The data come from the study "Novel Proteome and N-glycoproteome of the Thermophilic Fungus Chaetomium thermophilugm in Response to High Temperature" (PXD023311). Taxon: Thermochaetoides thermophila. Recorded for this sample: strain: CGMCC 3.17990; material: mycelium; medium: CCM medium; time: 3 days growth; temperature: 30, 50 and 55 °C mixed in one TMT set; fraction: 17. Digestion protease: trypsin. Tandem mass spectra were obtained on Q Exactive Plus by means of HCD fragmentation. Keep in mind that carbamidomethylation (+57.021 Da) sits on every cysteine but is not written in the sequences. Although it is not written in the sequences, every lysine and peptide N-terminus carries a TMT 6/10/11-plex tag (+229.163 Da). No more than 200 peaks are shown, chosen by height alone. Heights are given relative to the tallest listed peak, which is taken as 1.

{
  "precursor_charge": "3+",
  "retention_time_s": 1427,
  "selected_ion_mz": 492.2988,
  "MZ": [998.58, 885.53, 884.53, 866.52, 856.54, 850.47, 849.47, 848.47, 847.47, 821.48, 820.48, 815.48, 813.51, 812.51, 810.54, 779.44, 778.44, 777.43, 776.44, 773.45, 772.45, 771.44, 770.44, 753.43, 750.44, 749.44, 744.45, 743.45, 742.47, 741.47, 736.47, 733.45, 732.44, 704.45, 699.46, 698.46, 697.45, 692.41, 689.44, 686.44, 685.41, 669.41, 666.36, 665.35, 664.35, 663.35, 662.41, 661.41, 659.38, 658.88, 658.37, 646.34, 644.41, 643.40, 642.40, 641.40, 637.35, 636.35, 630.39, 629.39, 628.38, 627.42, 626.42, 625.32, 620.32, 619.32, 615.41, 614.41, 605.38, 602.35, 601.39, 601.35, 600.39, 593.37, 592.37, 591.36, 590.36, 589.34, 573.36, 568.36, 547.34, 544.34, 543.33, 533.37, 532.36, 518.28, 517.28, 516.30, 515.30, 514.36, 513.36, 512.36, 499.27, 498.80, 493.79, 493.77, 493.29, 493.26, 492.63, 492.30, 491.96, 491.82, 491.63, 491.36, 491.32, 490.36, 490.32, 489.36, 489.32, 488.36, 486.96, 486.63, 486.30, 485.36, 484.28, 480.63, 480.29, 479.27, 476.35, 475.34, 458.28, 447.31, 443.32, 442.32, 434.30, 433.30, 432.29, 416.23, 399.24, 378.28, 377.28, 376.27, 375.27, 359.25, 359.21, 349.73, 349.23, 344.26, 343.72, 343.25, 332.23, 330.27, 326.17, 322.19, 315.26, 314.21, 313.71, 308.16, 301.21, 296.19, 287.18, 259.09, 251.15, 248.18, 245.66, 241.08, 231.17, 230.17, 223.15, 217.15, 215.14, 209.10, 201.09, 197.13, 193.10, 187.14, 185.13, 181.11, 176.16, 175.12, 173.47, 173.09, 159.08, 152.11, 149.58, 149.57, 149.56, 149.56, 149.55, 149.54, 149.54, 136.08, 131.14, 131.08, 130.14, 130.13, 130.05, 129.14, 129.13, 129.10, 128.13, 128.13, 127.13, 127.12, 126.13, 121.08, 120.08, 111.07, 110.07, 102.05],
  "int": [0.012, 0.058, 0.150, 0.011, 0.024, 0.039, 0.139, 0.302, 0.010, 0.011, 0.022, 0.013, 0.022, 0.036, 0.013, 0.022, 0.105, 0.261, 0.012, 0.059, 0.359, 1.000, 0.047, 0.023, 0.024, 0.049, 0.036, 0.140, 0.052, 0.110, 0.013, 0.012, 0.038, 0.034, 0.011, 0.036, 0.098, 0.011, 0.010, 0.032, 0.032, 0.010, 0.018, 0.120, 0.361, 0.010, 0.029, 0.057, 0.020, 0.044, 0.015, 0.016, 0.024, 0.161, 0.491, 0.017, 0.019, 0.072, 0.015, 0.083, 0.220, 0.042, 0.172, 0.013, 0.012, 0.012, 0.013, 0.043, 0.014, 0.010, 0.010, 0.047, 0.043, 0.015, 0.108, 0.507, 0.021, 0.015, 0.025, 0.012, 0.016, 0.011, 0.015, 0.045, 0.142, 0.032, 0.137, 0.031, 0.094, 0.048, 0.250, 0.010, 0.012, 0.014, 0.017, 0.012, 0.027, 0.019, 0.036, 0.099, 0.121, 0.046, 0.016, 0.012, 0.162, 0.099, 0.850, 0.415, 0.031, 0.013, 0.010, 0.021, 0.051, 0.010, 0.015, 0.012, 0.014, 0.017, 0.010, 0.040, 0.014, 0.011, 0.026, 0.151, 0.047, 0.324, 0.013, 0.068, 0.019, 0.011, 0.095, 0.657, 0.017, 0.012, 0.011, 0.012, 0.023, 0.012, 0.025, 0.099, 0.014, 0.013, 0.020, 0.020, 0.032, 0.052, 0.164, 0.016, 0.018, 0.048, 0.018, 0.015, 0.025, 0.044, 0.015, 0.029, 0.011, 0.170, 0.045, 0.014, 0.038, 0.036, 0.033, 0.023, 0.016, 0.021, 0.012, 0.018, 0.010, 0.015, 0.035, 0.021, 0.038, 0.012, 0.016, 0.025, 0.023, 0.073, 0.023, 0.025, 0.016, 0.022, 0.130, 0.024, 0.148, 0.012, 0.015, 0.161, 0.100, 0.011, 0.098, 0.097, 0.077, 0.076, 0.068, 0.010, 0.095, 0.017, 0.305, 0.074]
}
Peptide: IVAEELTGGK - 0.99
Modifications: only the fixed ones; Formula: C60[13C]8H117N13[15N]2O20; Monoisotopic mass: 1473.8808 Da; Mass error: -4.2 ppm; Share of listed intensity explained: 57%; Bonds covered: 9 of 9; From protein: Uncharacterized protein (CTHT_0055110, G0SBX2); Residues: 324-333; Organism: Chaetomium thermophilum; Precursor neutral mass: 1473.875 Da; Residues whose order the peaks leave open: none
Annotation: 771.44 = b5, 490.32 = y3, 376.27 = y1, 591.36 = y4, 642.40 = b4, 772.45 = b5 iso1, 433.30 = y2, 513.36 = b3, 230.17 = cleaved tag, 491.32 = y3 iso1, 643.40 = b4 iso1, 129.14 = reporter, 442.32 = b2, 884.53 = b6, 130.14 = reporter, 743.45 = a5, 131.14 = reporter, 592.37 = y4 iso1, 129.13 = reporter, 492.30 = parent^3, 343.25 = b1, 128.13 = reporter, 128.13 = reporter, 377.28 = y1 iso1, 127.13 = reporter, 127.12 = reporter, 102.05 = imm E, 126.13 = reporter, 773.45 = b5 iso2, 885.53 = b6 iso1, 486.30 = parent-18^3, 296.19 = y4^2, 514.36 = b3 iso1, 434.30 = y2 iso1, 614.41 = a4, 159.08 = internal TG, 215.14 = internal LT, 492.63 = parent^3 iso1, 744.45 = a5 iso1, 704.45 = y5, 201.09 = internal AE, 686.44 = y5-18, 315.26 = a1, 241.08 = internal EE-18, 443.32 = b2 iso1, 573.36 = y4-18, 343.72 = y5-18^2, 644.41 = b4 iso2, 131.08 = internal TG-28, 856.54 = a6, 753.43 = b5-18, 197.13 = internal LT-18, 187.14 = internal LT-28, 486.63 = parent-18^3 iso1, 173.09 = internal AE-28, 287.18 = y4-18^2, 245.66 = y3^2, 259.09 = internal EE, 593.37 = y4 iso2, 217.15 = y2^2, 815.48 = y6-18, 615.41 = a4 iso1, 130.13 = reporter, 344.26 = b1 iso1, 359.25 = y1-17, 231.17 = cleaved tag iso1, 378.28 = y1 iso2, 866.52 = b6-18, 486.96 = parent-18^3 iso2, 485.36 = a3